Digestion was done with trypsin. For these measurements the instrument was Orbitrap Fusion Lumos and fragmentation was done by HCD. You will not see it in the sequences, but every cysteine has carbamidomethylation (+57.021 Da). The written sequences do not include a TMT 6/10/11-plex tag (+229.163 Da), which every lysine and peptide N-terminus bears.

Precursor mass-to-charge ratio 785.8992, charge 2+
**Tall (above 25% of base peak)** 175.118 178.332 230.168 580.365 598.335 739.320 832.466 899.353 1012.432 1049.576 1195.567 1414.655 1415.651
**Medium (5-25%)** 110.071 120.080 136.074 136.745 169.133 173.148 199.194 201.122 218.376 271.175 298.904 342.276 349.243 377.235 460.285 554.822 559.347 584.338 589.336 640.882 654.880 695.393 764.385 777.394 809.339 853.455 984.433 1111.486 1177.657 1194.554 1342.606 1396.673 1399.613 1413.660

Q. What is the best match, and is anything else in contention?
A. FCSDCIVTALR, probability 0.99

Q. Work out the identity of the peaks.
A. immonium F at 120.080 | y1 at 175.118 | cleaved tag at 230.168 | y2-17 at 271.175 | a1 at 349.243 | b1 at 377.235 | y4 at 460.285 | y5 at 559.347 | b4 at 739.320 | y7 at 832.466 | b5 at 899.353 | b6 at 1012.432 | y10 at 1194.554 | y10 M+1 at 1195.567 | b10 at 1396.673